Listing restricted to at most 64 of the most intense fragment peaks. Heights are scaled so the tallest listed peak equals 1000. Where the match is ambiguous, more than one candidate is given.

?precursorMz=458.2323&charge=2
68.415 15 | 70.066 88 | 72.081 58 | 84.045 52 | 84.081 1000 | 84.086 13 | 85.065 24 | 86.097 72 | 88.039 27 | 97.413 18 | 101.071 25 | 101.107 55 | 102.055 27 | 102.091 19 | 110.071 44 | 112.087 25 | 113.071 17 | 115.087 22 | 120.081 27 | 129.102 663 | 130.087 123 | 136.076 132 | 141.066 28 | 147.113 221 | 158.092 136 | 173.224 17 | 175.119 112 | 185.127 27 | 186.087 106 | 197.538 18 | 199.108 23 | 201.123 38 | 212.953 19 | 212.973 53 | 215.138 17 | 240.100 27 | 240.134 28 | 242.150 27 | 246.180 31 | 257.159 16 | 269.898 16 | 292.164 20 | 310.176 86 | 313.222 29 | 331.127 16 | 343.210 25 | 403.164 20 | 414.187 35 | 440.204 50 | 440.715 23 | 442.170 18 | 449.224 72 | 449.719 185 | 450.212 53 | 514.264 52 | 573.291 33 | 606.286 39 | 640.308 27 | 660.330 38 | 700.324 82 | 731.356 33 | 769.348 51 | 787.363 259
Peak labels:
E-H2O immonium	84.05
K-NH3 immonium	84.08
a1	101.11
E immonium	102.06
F immonium	120.08
y1-H2O	129.10
y1-NH3	130.09
Y immonium	136.08
y1	147.11
b2-NH3	199.11
y2-H2O	292.16
y2	310.18
precursor-H2O 2+	449.22
precursor-NH3 2+	449.72
y4	514.26
b6	606.29
y6	700.32
b7	769.35
y7	787.36
Peptide: KSGEGFYK
P(correct): 99%
Formula: C42H62N10O13
Error: +0.3 ppm
Intensity explained: 67%
Bonds covered: 5 of 7
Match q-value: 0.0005
Neutral mass: 914.450 Da
Order not fixed by the main ion series: G3-E4, G5-F6

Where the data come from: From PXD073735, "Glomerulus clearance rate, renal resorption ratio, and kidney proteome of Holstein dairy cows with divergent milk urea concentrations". Taxon: Bos taurus. Conditions of this sample: strain: German Holstein; material: kidney cortex and medulla; medium: total mixed ration, 15% crude protein. The proteins were cleaved with trypsin. Data acquired on Q Exactive HF.